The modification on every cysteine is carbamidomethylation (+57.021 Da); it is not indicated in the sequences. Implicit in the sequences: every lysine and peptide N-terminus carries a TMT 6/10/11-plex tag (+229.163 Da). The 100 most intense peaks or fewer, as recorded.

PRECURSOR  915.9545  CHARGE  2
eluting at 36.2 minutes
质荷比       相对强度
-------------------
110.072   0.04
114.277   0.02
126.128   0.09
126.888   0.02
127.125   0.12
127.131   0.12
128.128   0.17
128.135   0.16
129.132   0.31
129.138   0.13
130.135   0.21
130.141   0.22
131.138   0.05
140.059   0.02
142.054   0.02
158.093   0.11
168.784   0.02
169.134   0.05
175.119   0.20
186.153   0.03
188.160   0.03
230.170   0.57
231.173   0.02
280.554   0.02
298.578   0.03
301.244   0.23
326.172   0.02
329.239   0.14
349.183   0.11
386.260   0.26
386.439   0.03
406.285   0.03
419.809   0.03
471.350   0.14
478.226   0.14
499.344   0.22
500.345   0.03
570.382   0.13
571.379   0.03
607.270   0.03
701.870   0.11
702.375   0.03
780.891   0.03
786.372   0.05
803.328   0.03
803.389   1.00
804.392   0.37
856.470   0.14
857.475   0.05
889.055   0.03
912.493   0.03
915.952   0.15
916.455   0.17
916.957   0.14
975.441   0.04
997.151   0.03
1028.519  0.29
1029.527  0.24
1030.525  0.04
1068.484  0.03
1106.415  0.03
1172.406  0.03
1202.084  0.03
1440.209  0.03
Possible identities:
1. VGLAGNDGDPVEESSR (almost certain)
PTMs: only the fixed ones
Molecular formula: C72[13C]4H124N21[15N]O30
Calculated monoisotopic mass: 1829.8958 Da
Intensity explained: 88%
Backbone bonds with an ion: 10 of 15
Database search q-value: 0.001
Protein's organism: Mus musculus
Neutral mass: 1829.894 Da
Peak annotations:
| m/z | ion |
|---|---|
| 175.119 | y(1) |
| 349.183 | y(3) |
| 478.226 | y(4) |
| 607.270 | y(5) |
| 803.389 | y(7) |
| 975.441 | y(9) |
| 329.239 | b(1) |
| 386.260 | b(2) |
| 499.344 | b(3) |
| 570.382 | b(4) |
| 856.470 | b(7) |
| 1028.519 | b(9) |
| 158.093 | y(1)-NH3 |
| 301.244 | a(1) |
| 471.350 | a(3) |
| 915.952 | parent^2 |
| 326.172 | int PVE |
| 230.170 | whole tag |
| 126.128 | reporter ion |
| 127.125 | reporter ion |
| 127.131 | reporter ion |
| 128.128 | reporter ion |
| 128.135 | reporter ion |
| 129.132 | reporter ion |
| 129.138 | reporter ion |
| 130.135 | reporter ion |
| 130.141 | reporter ion |
| 131.138 | reporter ion |
| 231.173 | whole tag+i |
| 500.345 | b(3)+i |
| 804.392 | y(7)+i |
| 857.475 | b(7)+i |
| 916.455 | parent^2+i |
| 916.957 | parent^2+2i |
| 1029.527 | b(9)+i |
| 1030.525 | b(9)+2i |

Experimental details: The sample originates from Mus musculus. Conditions of this sample: strain: C57BL/6 background; material: tibialis anterior muscle; health: mixed: healthy and Duchenne muscular dystrophy models; multiplexed genotypes: wild type, mdx, mdx52 (3 mice each); fraction: IEF fraction 09. The peptides result from digestion with trypsin. Which instrument and fragmentation? Q Exactive and HCD.